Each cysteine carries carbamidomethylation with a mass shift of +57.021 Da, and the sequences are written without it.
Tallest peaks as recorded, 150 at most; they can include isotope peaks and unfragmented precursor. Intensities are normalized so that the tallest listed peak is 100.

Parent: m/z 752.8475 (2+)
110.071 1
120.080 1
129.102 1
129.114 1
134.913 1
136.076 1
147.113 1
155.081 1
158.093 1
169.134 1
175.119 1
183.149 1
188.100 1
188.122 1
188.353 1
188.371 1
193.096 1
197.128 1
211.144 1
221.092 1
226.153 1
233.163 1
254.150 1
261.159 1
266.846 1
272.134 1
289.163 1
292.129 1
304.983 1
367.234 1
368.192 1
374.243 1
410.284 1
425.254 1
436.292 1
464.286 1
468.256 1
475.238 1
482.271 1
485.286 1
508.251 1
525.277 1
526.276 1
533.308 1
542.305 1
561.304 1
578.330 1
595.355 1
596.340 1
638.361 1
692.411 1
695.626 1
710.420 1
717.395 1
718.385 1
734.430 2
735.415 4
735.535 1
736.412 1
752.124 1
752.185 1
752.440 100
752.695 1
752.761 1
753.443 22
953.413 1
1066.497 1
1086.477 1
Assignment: GYAFITFDDHYR
Reliability: likely
Observed mass: 1503.680 Da
Fragment assignments: 175.119 = y(1), 953.413 = y(7), 292.129 = b(3), 120.080 = imm(F), 221.092 = b(2), 136.076 = imm(Y), 158.093 = y(1)-NH3, 193.096 = a(2), 110.071 = imm(H), 1066.497 = y(8), 129.114 = imm(R), 475.238 = y(3)

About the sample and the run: Digestion protease: trypsin. Instrument: Q Exactive HF-X, HCD.